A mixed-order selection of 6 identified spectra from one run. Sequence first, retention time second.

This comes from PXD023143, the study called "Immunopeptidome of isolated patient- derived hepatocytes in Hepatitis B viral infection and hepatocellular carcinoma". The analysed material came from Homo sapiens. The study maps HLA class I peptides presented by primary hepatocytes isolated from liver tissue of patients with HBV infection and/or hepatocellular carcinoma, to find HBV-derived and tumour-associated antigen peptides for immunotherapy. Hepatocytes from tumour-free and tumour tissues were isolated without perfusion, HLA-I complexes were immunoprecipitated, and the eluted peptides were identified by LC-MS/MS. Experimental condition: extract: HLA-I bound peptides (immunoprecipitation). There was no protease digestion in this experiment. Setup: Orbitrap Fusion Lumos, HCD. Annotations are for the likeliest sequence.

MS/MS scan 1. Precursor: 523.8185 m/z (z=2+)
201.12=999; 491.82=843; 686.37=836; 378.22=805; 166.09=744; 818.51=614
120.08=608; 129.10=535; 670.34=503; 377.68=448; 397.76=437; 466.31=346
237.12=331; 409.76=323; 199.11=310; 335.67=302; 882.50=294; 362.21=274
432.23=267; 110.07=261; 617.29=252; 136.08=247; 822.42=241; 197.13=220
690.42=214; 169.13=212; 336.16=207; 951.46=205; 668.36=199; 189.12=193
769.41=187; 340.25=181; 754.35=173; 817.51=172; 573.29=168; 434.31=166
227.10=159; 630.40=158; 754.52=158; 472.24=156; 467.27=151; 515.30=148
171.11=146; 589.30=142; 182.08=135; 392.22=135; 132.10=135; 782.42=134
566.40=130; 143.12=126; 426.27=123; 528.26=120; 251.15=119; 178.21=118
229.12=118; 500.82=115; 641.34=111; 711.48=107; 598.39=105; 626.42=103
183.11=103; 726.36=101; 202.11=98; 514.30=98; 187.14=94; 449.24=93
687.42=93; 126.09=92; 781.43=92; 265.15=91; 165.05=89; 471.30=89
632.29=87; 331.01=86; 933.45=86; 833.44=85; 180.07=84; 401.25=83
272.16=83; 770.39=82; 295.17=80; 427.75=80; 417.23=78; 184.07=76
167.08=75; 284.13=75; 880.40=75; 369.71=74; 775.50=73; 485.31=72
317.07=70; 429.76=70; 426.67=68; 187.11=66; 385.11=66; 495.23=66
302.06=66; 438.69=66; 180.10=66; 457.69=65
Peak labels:
* 201.12 = a2
* 491.82 = parent-CH4SO(2+)
* 818.51 = y7
* 466.31 = y8(2+)
* 409.76 = y7(2+)
* 690.42 = y6
* 336.16 = y3
* 189.12 = y2
* 434.31 = y8-CH4SO(2+)
* 754.52 = y7-CH4SO
* 515.30 = parent-NH3(2+)
* 171.11 = y2-H2O
* 132.10 = y1
* 229.12 = b2
* 711.48 = b6
* 598.39 = b5
* 626.42 = y6-CH4SO
* 449.24 = y4
* 401.25 = y7-NH3(2+)
* 272.16 = y3-CH4SO
* 485.31 = b4
* 429.76 = b7(2+)
Top hit: DIKKIIM[Oxidation]GL
How sure: near certain, 98%
Not ruled out: none in contention
Elution time: 68.7 minutes

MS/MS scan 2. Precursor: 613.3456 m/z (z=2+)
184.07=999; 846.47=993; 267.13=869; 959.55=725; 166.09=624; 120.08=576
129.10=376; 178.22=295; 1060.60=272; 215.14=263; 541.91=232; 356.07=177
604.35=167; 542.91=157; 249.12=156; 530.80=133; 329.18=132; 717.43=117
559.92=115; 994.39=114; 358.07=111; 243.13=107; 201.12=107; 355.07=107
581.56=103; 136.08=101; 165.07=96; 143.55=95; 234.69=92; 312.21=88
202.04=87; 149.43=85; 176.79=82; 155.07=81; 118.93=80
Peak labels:
* 846.47 = b7
* 267.13 = y2
* 959.55 = b8
* 166.09 = y1
* 120.08 = immonium F
* 1060.60 = b9
* 215.14 = int. IT
* 604.35 = b5
* 249.12 = y2-H2O
* 530.80 = b9(2+)
* 329.18 = int. LSQ
* 717.43 = b6
* 243.13 = int. LE
* 201.12 = int. LS
Top hit: KFLSQLEITF
How sure: near certain, 99%
Not ruled out: none in contention
Elution time: 84.7 minutes

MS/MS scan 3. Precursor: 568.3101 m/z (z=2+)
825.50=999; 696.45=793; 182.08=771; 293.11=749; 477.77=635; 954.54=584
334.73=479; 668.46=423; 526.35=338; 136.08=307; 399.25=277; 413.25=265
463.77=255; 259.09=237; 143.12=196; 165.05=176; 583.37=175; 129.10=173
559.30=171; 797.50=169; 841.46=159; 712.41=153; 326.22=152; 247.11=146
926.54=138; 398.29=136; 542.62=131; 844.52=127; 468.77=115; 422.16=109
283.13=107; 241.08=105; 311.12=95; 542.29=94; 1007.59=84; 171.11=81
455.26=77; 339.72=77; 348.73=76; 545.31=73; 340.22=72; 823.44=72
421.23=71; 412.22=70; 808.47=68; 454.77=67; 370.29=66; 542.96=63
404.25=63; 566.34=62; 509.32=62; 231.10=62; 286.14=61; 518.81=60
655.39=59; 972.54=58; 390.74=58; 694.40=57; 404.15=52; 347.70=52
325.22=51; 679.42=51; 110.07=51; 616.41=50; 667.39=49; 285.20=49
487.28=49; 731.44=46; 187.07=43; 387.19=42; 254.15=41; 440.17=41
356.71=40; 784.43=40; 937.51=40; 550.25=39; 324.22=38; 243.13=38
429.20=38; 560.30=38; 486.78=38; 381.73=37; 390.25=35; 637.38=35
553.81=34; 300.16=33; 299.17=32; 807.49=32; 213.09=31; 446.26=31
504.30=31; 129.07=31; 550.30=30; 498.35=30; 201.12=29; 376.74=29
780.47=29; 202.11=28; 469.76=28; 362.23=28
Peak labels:
* 825.50 = b7
* 696.45 = b6
* 182.08 = y1
* 293.11 = y2-H2O
* 477.77 = b8(2+)
* 954.54 = b8
* 668.46 = a6
* 526.35 = b4
* 136.08 = immonium Y
* 413.25 = b7(2+)
* 259.09 = int. EE
* 143.12 = int. GI-CO
* 583.37 = b5
* 559.30 = parent-H2O(2+)
* 797.50 = a7
* 926.54 = a8
* 398.29 = b3
* 468.77 = b8-H2O(2+)
* 422.16 = y3-H2O
* 241.08 = int. EE-H2O
* 311.12 = y2
* 171.11 = int. GI
* 339.72 = b6-H2O(2+)
* 348.73 = b6(2+)
* 340.22 = b6-NH3(2+)
* 808.47 = b7-NH3
* 370.29 = a3
* 404.25 = b7-H2O(2+)
* 566.34 = b5-NH3
* 509.32 = b4-NH3
* 231.10 = int. EE-CO
* 679.42 = b6-NH3
* 285.20 = b2
* 440.17 = y3
* 937.51 = b8-NH3
* 243.13 = int. IE
* 429.20 = int. GIEE
* 300.16 = int. GIE
* 299.17 = int. IQG
* 807.49 = b7-H2O
* 498.35 = a4
Top hit: RKIQGIEEY
How sure: near certain, 99%
Not ruled out: none in contention
Elution time: 38.0 minutes

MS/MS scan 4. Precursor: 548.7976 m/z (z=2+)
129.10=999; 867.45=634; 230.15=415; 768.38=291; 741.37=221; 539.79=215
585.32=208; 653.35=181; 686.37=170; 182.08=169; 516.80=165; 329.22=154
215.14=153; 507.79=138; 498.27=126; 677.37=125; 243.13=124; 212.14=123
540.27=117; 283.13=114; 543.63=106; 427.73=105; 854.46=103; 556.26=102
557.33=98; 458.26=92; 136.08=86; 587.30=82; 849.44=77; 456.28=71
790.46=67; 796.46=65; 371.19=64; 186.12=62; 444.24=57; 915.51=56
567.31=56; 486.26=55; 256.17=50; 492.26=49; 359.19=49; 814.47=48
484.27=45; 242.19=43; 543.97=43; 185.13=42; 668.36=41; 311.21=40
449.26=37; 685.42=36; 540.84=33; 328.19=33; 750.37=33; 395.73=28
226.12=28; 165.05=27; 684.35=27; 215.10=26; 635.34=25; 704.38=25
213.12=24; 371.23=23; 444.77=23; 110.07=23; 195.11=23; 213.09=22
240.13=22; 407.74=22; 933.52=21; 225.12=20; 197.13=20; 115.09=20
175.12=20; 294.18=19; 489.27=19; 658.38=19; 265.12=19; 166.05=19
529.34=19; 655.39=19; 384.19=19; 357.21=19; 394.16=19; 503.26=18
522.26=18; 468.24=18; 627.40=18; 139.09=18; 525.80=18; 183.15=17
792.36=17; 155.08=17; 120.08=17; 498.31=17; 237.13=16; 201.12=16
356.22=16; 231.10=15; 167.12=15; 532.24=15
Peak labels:
* 867.45 = y7
* 230.15 = b2
* 768.38 = y6
* 539.79 = parent-H2O(2+)
* 653.35 = y5
* 182.08 = y1
* 329.22 = b3
* 498.27 = y8(2+)
* 212.14 = b2-H2O
* 540.27 = y4
* 283.13 = y2
* 557.33 = b5
* 458.26 = b8(2+)
* 136.08 = immonium Y
* 849.44 = y7-H2O
* 456.28 = int. KVDI
* 796.46 = b7-H2O
* 444.24 = b4
* 915.51 = b8
* 486.26 = int. DIKE
* 359.19 = int. KET
* 814.47 = b7
* 242.19 = int. IK
* 311.21 = b3-H2O
* 449.26 = b8-H2O(2+)
* 685.42 = b6
* 328.19 = int. VDI
* 750.37 = y6-H2O
* 215.10 = int. VD
* 635.34 = y5-H2O
* 213.12 = b2-NH3
* 371.23 = int. IKE
* 213.09 = int. ET-H2O
* 407.74 = b7(2+)
* 489.27 = y8-H2O(2+)
* 265.12 = y2-H2O
* 529.34 = a5
* 357.21 = int. DIK
* 394.16 = y3-H2O
* 522.26 = y4-H2O
* 231.10 = int. ET
Top hit: TKVDIKETY
How sure: near certain, 99%
Not ruled out: none in contention
Elution time: 36.6 minutes

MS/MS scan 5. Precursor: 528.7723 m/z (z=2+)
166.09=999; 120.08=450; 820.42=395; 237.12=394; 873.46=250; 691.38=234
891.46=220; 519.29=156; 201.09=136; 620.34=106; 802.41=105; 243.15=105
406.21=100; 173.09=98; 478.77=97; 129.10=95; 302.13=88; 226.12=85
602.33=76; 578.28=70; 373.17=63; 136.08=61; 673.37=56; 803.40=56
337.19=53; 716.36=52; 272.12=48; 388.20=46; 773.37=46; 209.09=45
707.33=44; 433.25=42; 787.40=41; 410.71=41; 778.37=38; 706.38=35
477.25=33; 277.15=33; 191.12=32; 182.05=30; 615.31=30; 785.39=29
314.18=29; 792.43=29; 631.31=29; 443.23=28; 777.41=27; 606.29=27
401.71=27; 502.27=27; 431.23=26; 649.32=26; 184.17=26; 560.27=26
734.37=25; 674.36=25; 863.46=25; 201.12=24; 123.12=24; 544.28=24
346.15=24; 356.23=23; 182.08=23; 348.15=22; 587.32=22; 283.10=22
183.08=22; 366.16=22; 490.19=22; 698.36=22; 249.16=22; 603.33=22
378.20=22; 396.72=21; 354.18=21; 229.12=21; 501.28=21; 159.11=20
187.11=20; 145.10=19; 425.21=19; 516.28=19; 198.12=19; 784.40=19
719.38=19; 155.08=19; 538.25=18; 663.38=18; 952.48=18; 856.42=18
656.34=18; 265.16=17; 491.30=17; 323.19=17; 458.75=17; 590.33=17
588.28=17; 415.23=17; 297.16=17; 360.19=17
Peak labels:
* 166.09 = y1
* 120.08 = immonium F
* 820.42 = b7
* 237.12 = y2
* 691.38 = b6
* 891.46 = b8
* 519.29 = b4
* 201.09 = int. AE
* 620.34 = b5
* 802.41 = b7-H2O
* 243.15 = b2
* 406.21 = b3
* 173.09 = int. TA
* 302.13 = int. TAE
* 226.12 = b2-NH3
* 602.33 = b5-H2O
* 373.17 = int. TAEA
* 136.08 = immonium Y
* 673.37 = b6-H2O
* 337.19 = b6-H2O(2+)
* 272.12 = int. AEA
* 388.20 = b3-H2O
* 410.71 = b7(2+)
* 277.15 = int. YL
* 792.43 = a7
* 401.71 = b7-H2O(2+)
* 502.27 = b4-NH3
* 863.46 = a8
* 348.15 = y3-H2O
* 183.08 = int. AE-H2O
* 366.16 = y3
* 249.16 = int. YL-CO
* 378.20 = int. YLT
* 501.28 = b4-H2O
* 145.10 = int. TA-CO
* 155.08 = int. TA-H2O
* 538.25 = y5
* 663.38 = a6
* 491.30 = a4
* 360.19 = int. YLT-H2O
Top hit: NKYLTAEAF
How sure: near certain, 99%
Not ruled out: none in contention
Elution time: 57.6 minutes

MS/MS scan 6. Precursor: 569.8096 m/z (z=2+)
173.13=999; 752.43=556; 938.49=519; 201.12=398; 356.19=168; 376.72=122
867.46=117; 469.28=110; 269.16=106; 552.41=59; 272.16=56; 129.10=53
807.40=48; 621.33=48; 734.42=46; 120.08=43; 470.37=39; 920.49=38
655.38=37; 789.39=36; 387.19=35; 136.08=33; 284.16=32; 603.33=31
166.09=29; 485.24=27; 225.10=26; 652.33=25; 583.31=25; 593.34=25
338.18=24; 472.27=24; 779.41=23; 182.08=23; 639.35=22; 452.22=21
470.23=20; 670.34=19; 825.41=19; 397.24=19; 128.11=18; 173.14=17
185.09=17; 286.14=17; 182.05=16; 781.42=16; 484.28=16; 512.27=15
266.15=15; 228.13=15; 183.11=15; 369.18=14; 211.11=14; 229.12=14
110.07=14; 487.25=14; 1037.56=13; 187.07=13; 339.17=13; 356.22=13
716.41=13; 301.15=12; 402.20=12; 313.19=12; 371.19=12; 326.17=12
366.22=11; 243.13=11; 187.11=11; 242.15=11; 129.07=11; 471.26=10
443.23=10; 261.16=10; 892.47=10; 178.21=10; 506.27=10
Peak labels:
* 173.13 = a2
* 752.43 = y7
* 938.49 = y9
* 201.12 = b2
* 356.19 = y3
* 376.72 = y7(2+)
* 867.46 = y8
* 469.28 = y4
* 269.16 = y2
* 272.16 = b3
* 621.33 = int. PSVISH
* 734.42 = y7-H2O
* 920.49 = y9-H2O
* 655.38 = y6
* 387.19 = b4
* 284.16 = int. PSV
* 225.10 = int. SH
* 652.33 = b7-H2O
* 338.18 = y3-H2O
* 670.34 = b7
* 397.24 = int. PSVI
* 185.09 = int. PS
* 286.14 = int. VAD
* 484.28 = int. PSVIS
* 266.15 = int. PSV-H2O
* 183.11 = b2-H2O
* 369.18 = b4-H2O
* 110.07 = immonium H
* 1037.56 = y10
* 187.07 = int. AD
* 187.11 = int. SV
Top hit: TVADPSVISHL
How sure: near certain, 99%
Not ruled out: none in contention
Elution time: 63.4 minutes